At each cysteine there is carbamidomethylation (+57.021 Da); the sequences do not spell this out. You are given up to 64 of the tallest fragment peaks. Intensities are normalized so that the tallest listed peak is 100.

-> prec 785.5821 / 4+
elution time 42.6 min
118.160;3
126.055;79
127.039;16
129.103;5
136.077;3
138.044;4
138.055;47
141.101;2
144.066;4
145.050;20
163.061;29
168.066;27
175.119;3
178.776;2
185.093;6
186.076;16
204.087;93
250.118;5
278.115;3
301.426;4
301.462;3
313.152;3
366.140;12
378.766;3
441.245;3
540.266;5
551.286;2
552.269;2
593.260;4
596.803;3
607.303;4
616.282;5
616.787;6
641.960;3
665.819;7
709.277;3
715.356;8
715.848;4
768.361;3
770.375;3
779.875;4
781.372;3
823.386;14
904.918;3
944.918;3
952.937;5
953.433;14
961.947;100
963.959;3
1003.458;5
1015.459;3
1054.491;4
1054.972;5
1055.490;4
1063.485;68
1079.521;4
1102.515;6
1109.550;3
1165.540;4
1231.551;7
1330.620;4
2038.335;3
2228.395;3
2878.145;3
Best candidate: N[Glycan:HexNAc2Hex5]YSEVVEGQFYGHTHR, probability 0.90
Modified residues: an N-glycan of composition HexNAc2Hex5 on N1
Calculated mass: 3138.2936 Da
Explained intensity: 62%
Order not fixed by the main ion series: G8-F10, G12-H15
Marked peaks: {"immonium Y": 136.077, "ox HexNAc fragment": 138.055, "ox HexNAc fragment": 144.066, "ox HexNAc-2H2O": 168.066, "y1": 175.119, "ox HexNAc-H2O": 186.076, "ox HexNAc": 204.087, "a2": 250.118, "b2": 278.115, "ox HexHexNAc": 366.140, "b5": 593.260, "y5": 607.303, "y10^2": 616.282, "y10^2 iso1": 616.787, "y11^2": 665.819, "y12^2": 715.356, "y6": 770.375, "y13^2": 779.875, "y14^2": 823.386, "y15^2": 904.918, "Y0^2": 961.947, "Y1^2": 1063.485, "y9": 1102.515, "y10": 1231.551, "y11": 1330.620}

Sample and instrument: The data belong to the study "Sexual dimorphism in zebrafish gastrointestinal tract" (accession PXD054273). The sample was sourced from Danio rerio. Sample details: material: gastrointestinal tract. Proteolysis: trypsin. Run on Q Exactive HF, fragmented with HCD.